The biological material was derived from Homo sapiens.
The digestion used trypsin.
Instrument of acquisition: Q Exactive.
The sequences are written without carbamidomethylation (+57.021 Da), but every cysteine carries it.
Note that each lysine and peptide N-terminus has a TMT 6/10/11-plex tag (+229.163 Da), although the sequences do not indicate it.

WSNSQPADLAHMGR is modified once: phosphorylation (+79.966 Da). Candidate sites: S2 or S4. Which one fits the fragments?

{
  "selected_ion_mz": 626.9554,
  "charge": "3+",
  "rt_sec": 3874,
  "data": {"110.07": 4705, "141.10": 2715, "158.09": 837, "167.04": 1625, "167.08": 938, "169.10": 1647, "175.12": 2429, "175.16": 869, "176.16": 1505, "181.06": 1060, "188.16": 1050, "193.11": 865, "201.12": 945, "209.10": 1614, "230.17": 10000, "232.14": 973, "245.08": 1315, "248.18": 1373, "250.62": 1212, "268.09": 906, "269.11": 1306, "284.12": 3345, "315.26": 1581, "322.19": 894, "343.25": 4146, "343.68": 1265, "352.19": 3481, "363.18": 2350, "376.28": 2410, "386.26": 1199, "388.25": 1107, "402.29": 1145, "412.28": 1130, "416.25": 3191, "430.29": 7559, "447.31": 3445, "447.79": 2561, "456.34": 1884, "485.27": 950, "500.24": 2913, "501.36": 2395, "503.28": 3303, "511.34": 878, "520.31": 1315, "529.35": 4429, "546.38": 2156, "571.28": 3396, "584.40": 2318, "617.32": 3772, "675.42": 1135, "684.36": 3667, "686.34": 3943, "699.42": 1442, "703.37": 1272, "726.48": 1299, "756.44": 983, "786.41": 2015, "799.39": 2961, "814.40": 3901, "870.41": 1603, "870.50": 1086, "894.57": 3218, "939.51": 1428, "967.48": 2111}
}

The modification is placed on S4, which gives WSNS(ph)QPADLAHMGR. The ions b2 at 503.28 and b3 at 617.32 fit S4 and not S2.

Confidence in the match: 0.99
Fragment matches: 110.07 [Imm-H]; 158.09 [y1-17]; 175.12 [y1]; 230.17 [tag ion]; 232.14 [y2]; 250.62 [y4(2+)]; 284.12 [internal PAD]; 322.19 [internal LAH]; 363.18 [y3]; 388.25 [a1]; 416.25 [b1]; 485.27 [b2-18]; 500.24 [y4]; 503.28 [b2]; 571.28 [y5]; 617.32 [b3]; 684.36 [y6]; 686.34 [b4-98]; 799.39 [y7]; 814.40 [b5-98]; 967.48 [y9]